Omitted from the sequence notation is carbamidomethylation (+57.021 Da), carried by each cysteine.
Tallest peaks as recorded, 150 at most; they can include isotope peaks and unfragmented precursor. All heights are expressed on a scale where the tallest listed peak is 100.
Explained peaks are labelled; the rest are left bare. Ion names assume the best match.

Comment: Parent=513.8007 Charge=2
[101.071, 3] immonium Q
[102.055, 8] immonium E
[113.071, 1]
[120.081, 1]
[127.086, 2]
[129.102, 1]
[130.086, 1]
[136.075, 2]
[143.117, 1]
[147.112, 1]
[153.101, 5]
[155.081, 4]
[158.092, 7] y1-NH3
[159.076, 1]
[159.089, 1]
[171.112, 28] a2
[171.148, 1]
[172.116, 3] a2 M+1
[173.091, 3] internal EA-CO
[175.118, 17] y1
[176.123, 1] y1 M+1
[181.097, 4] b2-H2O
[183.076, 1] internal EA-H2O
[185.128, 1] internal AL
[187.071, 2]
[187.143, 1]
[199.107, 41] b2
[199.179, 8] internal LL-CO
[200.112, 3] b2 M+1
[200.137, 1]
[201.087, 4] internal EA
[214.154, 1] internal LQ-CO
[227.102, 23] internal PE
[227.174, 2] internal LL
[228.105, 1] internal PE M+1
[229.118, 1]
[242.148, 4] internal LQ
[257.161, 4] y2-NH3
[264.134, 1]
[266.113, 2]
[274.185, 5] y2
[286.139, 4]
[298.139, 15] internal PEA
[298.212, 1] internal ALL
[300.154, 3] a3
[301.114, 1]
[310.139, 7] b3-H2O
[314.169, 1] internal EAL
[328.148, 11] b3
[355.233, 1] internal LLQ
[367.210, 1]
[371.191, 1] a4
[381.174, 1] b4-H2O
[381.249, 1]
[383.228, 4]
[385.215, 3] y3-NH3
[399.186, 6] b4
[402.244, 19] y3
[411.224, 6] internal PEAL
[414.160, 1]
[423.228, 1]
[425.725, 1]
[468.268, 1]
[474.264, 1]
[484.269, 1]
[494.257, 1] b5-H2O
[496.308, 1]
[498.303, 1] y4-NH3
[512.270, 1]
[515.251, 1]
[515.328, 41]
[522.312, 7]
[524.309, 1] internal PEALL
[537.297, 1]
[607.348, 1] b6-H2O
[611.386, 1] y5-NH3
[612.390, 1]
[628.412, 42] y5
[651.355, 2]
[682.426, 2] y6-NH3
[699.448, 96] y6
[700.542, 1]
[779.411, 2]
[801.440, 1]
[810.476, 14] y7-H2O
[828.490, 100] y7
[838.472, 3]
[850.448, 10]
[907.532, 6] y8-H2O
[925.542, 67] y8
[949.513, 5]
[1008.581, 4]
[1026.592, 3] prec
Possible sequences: {"TPEALLQVR": "99%"}
Chemical formula: C45H79N13O14
Monoisotopic mass: 1025.5869 Da
Cleavages seen: 7 of 8
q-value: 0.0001
Species: Homo sapiens
Measured neutral mass: 1025.587 Da
Order not fixed by the main ion series: none

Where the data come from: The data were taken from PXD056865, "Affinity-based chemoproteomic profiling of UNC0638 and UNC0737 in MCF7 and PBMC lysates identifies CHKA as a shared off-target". This sample is of Homo sapiens origin. Proteolysis was carried out with trypsin. The instrument was Q Exactive. Note that fragments of known charge are reported as if singly charged.